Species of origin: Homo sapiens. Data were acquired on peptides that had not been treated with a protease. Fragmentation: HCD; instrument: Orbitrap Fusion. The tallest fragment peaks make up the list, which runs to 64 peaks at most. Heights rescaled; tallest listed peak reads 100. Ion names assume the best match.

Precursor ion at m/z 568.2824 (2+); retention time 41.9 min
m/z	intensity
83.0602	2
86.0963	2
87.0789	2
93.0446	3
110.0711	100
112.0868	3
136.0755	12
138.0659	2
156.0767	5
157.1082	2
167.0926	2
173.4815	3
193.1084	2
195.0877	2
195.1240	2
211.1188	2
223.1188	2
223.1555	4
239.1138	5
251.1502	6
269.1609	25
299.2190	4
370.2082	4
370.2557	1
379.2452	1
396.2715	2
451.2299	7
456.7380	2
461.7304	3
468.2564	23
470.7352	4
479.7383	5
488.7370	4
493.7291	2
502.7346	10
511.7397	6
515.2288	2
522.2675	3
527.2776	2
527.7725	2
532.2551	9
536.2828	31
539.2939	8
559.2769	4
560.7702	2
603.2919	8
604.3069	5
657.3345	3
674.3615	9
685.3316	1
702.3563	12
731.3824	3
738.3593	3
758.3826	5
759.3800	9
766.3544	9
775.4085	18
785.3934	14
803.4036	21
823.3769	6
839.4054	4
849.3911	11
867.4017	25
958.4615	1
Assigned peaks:
L/I immonium: 86.10
H immonium: 110.07
R-NH3 immonium: 112.09
Y immonium: 136.08
internal TH-CO: 211.12
internal TH: 239.11
y2-H2O: 251.15
y2: 269.16
y3: 370.21
b4-CH4SO: 468.26
b8-H2O²⁺: 493.73
b8²⁺: 502.73
b4-NH3: 515.23
b4: 532.26
parent-CH4SO²⁺: 536.28
b5-CH4SO: 539.29
parent-H2O²⁺: 559.28
b5: 603.29
y5: 604.31
b6-CH4SO: 702.36
a6: 738.36
b6: 766.35
b7-CH4SO: 803.40
a7: 839.41
b7-H2O: 849.39
b7: 867.40
Rank 1: RM[Oxidation]IDAYTHL (99%)
Molecular formula: C49H78N14O15S
Calculated mass: 1134.5492 Da
Mass error: +0.9 ppm
Share of listed intensity explained: 70%
Species: Homo sapiens
Precursor neutral mass: 1134.550 Da
Residues the ladder does not order: R1-D4